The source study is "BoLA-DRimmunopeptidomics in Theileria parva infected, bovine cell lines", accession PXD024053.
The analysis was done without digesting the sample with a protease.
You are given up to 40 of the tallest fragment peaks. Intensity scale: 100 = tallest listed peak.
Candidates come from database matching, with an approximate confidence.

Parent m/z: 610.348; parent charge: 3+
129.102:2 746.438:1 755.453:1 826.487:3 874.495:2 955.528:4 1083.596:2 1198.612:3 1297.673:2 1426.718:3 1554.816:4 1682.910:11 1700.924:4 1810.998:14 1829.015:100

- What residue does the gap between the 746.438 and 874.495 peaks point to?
  Difference 128.057, in line with glutamine (Q) (residue mass 128.059).

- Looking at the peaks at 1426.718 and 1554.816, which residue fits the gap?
  Gap of 128.098 observed, consistent with residue mass 128.095 for lysine (K).

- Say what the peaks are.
  1829.015	prec+
1682.910	b15+
955.528	b9+
1554.816	b14+
1426.718	b13+
1198.612	b11+
826.487	b8+
1083.596	b10+
129.102	y1-H2O+
874.495	y7+
1297.673	b12+
746.438	y6+
755.453	b7+

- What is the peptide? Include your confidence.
  AKRAKEAAEQDVEKKK
Probability correct: 0.99

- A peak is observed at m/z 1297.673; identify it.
  Ion b12+ is the peak at m/z 1297.673: the first 12 residues (AKRAKEAAEQDV), charge 1+.

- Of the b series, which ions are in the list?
  b7, b8, b9, b10, b11, b12, b13, b14 and b15.